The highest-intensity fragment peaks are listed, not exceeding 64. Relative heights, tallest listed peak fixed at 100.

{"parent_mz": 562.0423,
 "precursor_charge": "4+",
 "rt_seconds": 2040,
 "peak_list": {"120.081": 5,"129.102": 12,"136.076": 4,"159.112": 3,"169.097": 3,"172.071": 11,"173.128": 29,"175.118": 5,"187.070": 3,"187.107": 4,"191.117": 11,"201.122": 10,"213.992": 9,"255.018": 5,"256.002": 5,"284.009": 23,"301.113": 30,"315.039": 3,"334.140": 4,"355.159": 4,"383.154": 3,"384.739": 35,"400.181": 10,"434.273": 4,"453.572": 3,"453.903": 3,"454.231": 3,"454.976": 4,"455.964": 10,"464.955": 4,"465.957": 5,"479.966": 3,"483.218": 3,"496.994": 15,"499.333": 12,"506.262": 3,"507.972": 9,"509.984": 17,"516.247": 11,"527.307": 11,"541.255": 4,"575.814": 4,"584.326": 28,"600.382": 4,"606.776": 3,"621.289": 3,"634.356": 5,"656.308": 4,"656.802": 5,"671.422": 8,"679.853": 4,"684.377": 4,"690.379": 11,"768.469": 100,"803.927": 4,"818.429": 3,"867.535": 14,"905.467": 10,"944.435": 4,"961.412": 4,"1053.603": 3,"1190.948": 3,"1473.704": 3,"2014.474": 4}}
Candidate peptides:
  SLM(ox)SVSGAETVNGEVPATPVKR - very strong
Mods: oxidation on M3; Elemental formula: C94H161N27O34S; Calculated monoisotopic mass: 2244.1420 Da; Matched intensity: 60%; Backbone bonds with an ion: 11 of 21; Source protein: RELT-like protein 1 (RELL1, Q8IUW5); Residues: 244-265; Order not fixed by the main ion series: S1-L2, M3-S6, G7-E9, T10-V11, G13-E14, P19-K21
Assigned peaks: internal SV-CO = 159.112, internal PA = 169.097, internal NG = 172.071, a2 = 173.128, y1 = 175.118, internal GE = 187.070, internal SV = 187.107, b2 = 201.122, internal NGE = 301.113, internal M(ox)SV = 334.140, y7^2 = 384.739, internal VNGE = 400.181, y8^2 = 434.273, y4 = 499.333, b5-H2O = 516.247, y10^2 = 527.307, y11-NH3^2 = 575.814, y11^2 = 584.326, y5 = 600.382, b6 = 621.289, y6 = 671.422, y13^2 = 684.377, y7 = 768.469, y16-H2O^2 = 803.927, y8 = 867.535, y10 = 1053.603

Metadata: Sample from Homo sapiens. Protease used: trypsin. Frag. method: HCD.